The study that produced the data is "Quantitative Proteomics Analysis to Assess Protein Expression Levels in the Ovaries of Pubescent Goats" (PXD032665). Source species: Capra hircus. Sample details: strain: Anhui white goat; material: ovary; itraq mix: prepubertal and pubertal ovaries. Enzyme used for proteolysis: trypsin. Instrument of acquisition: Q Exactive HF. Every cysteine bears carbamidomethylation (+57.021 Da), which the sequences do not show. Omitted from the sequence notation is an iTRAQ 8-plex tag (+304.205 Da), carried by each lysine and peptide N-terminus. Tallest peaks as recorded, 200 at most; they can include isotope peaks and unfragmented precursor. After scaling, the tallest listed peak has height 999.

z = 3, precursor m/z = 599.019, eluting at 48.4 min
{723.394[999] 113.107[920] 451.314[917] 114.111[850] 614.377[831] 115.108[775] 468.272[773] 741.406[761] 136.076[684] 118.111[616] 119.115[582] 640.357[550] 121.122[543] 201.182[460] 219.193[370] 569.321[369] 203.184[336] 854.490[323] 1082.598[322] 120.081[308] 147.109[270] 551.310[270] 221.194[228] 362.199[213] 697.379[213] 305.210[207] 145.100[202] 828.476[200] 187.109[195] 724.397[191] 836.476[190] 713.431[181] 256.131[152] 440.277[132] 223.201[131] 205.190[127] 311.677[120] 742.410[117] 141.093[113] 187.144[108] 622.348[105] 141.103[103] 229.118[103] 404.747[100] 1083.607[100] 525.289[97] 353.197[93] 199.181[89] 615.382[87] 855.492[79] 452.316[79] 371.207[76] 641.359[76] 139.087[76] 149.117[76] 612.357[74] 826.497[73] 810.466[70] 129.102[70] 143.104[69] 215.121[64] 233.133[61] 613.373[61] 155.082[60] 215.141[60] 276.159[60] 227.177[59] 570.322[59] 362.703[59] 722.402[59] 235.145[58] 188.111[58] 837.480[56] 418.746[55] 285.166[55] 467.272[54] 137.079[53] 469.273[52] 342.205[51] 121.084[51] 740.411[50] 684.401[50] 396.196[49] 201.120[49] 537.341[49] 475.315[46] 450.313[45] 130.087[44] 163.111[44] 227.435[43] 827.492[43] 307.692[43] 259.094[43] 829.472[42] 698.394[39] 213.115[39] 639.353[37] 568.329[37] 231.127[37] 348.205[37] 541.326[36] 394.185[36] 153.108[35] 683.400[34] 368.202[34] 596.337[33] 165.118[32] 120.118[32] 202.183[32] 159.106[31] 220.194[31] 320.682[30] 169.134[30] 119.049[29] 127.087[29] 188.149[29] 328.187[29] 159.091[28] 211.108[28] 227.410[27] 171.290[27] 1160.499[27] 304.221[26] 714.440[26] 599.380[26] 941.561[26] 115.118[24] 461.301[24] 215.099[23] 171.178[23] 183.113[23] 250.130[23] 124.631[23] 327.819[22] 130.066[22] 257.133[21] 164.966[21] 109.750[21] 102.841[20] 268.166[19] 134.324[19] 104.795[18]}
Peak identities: {"451.314": "y1", "614.377": "y2", "307.692": "y2^2+", "828.476": "y4", "941.561": "y5", "468.272": "b1", "569.321": "b2", "640.357": "b3", "741.406": "b4", "854.490": "b5", "1082.598": "b7", "810.466": "y4-18", "551.310": "b2-18", "622.348": "b3-18", "723.394": "b4-18", "836.476": "b5-18", "440.277": "a1", "541.326": "a2", "612.357": "a3", "826.497": "a5", "187.109": "int DV-28", "215.099": "int DV", "229.118": "int LD", "328.187": "int LDV", "136.076": "Imm-Y", "305.210": "tag ion", "113.107": "tag reporter", "114.111": "tag reporter", "115.108": "tag reporter", "115.118": "tag reporter", "118.111": "tag reporter", "119.115": "tag reporter", "120.118": "tag reporter", "121.122": "tag reporter", "137.079": "Imm-Y iso1", "188.111": "int DV-28 iso1", "452.316": "y1 iso1", "469.273": "b1 iso1", "570.322": "b2 iso1", "615.382": "y2 iso1", "641.359": "b3 iso1", "724.397": "b4-18 iso1", "742.410": "b4 iso1", "837.480": "b5-18 iso1", "855.492": "b5 iso1", "1083.607": "b7 iso1"}
Peptide call: YTATLLDVYK (firm, 99%)
PTMs: only the fixed ones
Calculated monoisotopic mass: 1794.0389 Da
Share of listed intensity explained: 66%
Bond coverage: 9 of 9
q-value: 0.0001
Neutral mass: 1794.035 Da
Residues the ladder does not order: none